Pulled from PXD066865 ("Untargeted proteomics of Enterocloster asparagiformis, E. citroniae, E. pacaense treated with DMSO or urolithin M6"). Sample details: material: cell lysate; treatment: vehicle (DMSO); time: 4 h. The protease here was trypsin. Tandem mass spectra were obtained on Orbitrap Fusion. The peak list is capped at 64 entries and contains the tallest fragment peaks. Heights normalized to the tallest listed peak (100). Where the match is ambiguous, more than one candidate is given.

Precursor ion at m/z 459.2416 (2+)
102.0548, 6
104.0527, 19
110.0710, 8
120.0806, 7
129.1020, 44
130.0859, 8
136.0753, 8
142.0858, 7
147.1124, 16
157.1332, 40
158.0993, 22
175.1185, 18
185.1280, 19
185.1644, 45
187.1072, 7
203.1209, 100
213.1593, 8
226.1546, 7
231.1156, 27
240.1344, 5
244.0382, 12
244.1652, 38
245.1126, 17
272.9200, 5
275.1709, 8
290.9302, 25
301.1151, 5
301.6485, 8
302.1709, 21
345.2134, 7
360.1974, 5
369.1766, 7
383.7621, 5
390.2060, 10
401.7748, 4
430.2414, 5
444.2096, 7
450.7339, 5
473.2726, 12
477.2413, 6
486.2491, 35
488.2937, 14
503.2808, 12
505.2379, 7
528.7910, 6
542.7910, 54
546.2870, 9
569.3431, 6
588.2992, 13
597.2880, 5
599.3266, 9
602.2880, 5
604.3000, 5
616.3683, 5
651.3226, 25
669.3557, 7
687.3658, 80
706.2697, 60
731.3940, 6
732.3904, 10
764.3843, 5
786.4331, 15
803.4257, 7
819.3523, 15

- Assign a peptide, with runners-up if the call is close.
  MVVDQTPK
Confidence: very strong, 99%

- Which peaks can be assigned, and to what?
  147.1124	y1 +K
244.1652	y2 +P
345.2134	y3 +T
473.2726	y4 +Q
588.2992	y5 +D
687.3658	y6 +V
786.4331	y7 +V
231.1156	b2 +MV
129.1020	y1-H2O
130.0859	y1-NH3
226.1546	y2-H2O
669.3557	y6-H2O
203.1209	a2
444.2096	int(VDQT)
104.0527	immonium M

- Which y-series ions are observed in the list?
  y1, y2, y3, y4, y5, y6 and y7.

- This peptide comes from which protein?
  Uncharacterized protein (CLOSTASPAR_05516, C0D8B8, [Clostridium] asparagiforme), residues 70 to 77.